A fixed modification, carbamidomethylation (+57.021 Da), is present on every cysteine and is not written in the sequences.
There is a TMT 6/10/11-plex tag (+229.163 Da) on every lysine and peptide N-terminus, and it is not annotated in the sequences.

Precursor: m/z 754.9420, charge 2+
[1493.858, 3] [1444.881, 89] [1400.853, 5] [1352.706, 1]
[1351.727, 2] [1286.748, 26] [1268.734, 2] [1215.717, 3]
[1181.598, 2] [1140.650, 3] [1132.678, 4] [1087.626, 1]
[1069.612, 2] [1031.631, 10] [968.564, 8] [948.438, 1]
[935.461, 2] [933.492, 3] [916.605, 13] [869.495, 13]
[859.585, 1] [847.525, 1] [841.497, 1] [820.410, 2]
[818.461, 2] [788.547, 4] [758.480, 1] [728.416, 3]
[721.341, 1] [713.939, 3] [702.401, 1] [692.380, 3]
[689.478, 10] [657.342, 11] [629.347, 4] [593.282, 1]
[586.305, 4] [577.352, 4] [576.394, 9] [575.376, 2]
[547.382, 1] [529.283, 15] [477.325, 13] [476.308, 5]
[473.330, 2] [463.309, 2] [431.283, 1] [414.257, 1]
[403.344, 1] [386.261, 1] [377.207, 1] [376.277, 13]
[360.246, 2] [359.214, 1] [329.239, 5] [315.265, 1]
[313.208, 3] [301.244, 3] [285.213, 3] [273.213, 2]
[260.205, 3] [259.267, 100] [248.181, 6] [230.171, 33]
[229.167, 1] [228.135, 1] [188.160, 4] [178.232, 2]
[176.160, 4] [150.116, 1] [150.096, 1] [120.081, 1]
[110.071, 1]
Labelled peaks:
376.277 y1 +K
477.325 y2 +T
576.394 y3 +V
689.478 y4 +L
788.547 y5 +V
859.585 y6 +A
916.605 y7 +G
1031.631 y8 +D
1132.678 y9 +T
377.207 b1 +M[+15.9949]
593.282 b3 +TD
721.341 b5 +GA
820.410 b6 +V
933.492 b7 +L
386.261 y5-NH3++
414.257 b2-CH4SO
529.283 b3-CH4SO
586.305 b4-CH4SO
657.342 b5-CH4SO
869.495 b7-CH4SO
968.564 b8-CH4SO
1069.612 b9-CH4SO
230.171 tag ion
Likeliest peptide: M[+15.9949]TDGAVLVTK [confident]
Mods: oxidation on M1
Calculated monoisotopic mass: 1507.8686 Da
Precursor mass error: +0.6 ppm
Bonds covered: 9 of 9
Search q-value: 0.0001
Taxon: Bacillus subtilis
Neutral mass: 1507.869 Da

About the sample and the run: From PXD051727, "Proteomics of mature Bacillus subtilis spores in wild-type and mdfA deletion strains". In terms of species, the sample is from Bacillus subtilis PY79. Experimental condition: strain: PY79; material: mature spores; extract: high pH reversed-phase peptide fraction; fraction: 4. Digested with trypsin. These spectra were measured on Orbitrap Fusion.